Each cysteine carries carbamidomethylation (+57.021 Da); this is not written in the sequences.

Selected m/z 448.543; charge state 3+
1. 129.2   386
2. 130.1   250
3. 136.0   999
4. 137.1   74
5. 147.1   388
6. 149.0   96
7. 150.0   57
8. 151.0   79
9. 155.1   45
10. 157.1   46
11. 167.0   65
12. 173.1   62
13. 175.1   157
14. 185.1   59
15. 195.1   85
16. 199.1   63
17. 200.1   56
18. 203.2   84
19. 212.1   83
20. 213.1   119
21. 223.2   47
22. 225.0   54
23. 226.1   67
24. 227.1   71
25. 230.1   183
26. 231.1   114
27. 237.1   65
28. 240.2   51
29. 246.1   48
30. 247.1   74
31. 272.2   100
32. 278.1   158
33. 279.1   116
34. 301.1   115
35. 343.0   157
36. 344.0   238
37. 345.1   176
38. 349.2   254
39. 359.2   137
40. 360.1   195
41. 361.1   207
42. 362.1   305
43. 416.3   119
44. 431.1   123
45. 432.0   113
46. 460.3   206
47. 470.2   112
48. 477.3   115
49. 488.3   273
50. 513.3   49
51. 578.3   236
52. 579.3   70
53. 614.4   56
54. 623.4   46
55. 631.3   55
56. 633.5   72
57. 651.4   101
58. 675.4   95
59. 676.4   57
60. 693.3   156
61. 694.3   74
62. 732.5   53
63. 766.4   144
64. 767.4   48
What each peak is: 147.1 y1 +K | 278.1 y2 +M | 349.2 y3 +A | 175.1 y3^2 | 477.3 y4 +Q | 578.3 y5 +T | 693.3 y6 +D | 230.1 b2 +KT | 359.2 b3 +E | 488.3 b4 +E | 651.4 b5 +Y | 766.4 b6 +D | 129.2 y1-H2O | 212.1 b2-H2O | 213.1 b2-NH3 | 470.2 b4-H2O | 460.3 a4 or y4-NH3 | 136.0 Y immonium | 579.3 y5 isotope | 694.3 y6 isotope | 767.4 b6 isotope
Putative IDs: {"KTEEYDTQAMK": "secure"}
PTMs: none; Intensity explained: 51%; Cleavages seen: 9 of 10; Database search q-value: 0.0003

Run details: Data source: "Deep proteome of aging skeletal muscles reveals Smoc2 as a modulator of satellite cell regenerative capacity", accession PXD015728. Material from Homo sapiens was analysed. The proteins were cleaved with trypsin. Spectrometer: Orbitrap Fusion Lumos. Fragment tolerance: 0.5 m/z.